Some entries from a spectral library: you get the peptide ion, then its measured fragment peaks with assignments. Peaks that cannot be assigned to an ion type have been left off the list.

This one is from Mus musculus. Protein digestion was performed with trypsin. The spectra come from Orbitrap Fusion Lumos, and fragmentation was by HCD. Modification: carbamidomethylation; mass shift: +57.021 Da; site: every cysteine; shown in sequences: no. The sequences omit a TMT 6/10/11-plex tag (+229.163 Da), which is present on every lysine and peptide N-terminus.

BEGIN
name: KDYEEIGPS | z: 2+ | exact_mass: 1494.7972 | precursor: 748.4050
#m/z;интенсивность;отнесение
203.10;32;y2
230.17;76;whole tag
260.12;19;y3
497.78;30;b4++
562.30;100;b5++
618.85;12;b6++
647.36;11;b7++
702.45;25;b2
865.52;9;b3
966.56;8;a4
994.56;21;b4
1095.61;22;a5
1123.60;46;b5
END
Reliability: high, 99%

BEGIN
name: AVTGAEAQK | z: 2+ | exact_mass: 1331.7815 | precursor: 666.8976
#m/z;интенсивность;отнесение
230.17;100;whole tag
273.21;20;a1
301.21;38;b1
372.28;5;a2
376.27;28;y1
400.28;12;b2
501.32;4;b3
504.33;4;y2
575.37;8;y3
704.41;3;y4
775.45;4;y5
END
Reliability: high, 99%

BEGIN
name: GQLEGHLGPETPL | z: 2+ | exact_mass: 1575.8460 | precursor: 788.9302
#m/z;интенсивность;отнесение
110.07;6;Imm-H
155.08;9;int GP
167.09;8;int GH-CO
171.11;3;int LG
181.10;3;int TP-H2O
195.09;3;int GH
199.11;10;int TP
227.10;16;int PE
229.15;40;y2
230.17;26;whole tag
284.12;12;int GPE
287.19;5;b1
300.15;3;int LEG
308.17;3;int GHL
310.14;5;int PET-H2O
328.15;10;int PET
330.20;3;y3
385.17;5;int GPET
387.25;7;a2
415.25;24;b2
417.23;3;b6-H2O++
426.23;52;b6++
482.77;13;b7++
500.34;12;a3
511.28;19;b8++
528.33;18;b3
538.29;3;y5-H2O
624.33;9;b10++
629.38;8;a4
657.38;46;b4
665.85;4;b11-H2O++
686.40;4;a5
714.40;100;b5
823.46;52;a6
851.46;59;b6
936.54;8;a7
964.54;15;b7
1021.56;19;b8
END
Reliability: high, 99%

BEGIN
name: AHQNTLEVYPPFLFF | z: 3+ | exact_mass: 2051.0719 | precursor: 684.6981
#m/z;интенсивность;отнесение
120.08;45;Imm-F
136.08;21;Imm-Y
166.09;30;y1
230.17;92;whole tag
313.15;13;y2
342.18;38;int PPF
382.21;32;b5-H2O++
391.21;22;b5++
438.27;12;b2
447.75;23;b6++
512.27;100;b7++
561.81;36;b8++
1023.54;30;b7
1122.61;28;b8
END
Reliability: high, 99%

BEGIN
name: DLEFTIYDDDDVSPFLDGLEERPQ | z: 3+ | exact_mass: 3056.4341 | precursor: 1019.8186
#m/z;интенсивность;отнесение
120.08;10;Imm-F
136.08;38;Imm-Y
185.09;13;int SP
215.14;11;int TI
217.13;38;int PF-CO
230.17;34;whole tag
231.06;17;int DD
244.13;59;y2
245.13;31;int PF
279.10;17;int YD
286.14;9;int LDG
332.16;8;int SPF
345.20;48;b1
346.09;11;int DDD
400.23;21;y3
415.19;8;int EER
430.29;12;a2
458.28;24;b2
461.11;9;int DDDD
473.24;14;int PFLD
529.27;29;y4
559.33;15;a3
587.32;91;b3
658.31;20;y5
706.40;17;a4
734.39;60;b4
771.40;7;y6
807.44;23;a5
817.43;58;b5-H2O
828.42;77;y7
835.44;100;b5
920.53;15;a6
930.51;29;b6-H2O
943.45;34;y8
948.52;34;b6
1056.53;23;y9
1203.60;14;y10
1226.61;14;b8
1300.64;31;y11
1387.68;20;y12
1571.69;10;b11
1572.69;14;b11 13C
END
Reliability: high, 99%

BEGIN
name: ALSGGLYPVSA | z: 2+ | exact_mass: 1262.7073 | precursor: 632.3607
#m/z;интенсивность;отнесение
136.08;21;Imm-Y
159.08;3;y2-H2O
169.13;40;int PV-CO
177.09;11;y2
187.11;4;int VS
197.13;28;int PV
230.17;30;whole tag
233.13;3;int YP-CO
258.14;2;y3-H2O
261.12;4;int YP
266.15;4;int PVS-H2O
273.21;5;a1
284.16;10;int PVS
301.21;14;b1
373.21;14;y4
386.30;3;a2
414.29;14;b2
473.33;6;a3
501.32;14;b3
558.34;6;b4
587.37;5;a5
615.37;85;b5
700.45;42;a6
728.45;100;b6
863.52;25;a7
891.51;54;b7
988.57;2;b8
END
Reliability: high, 99%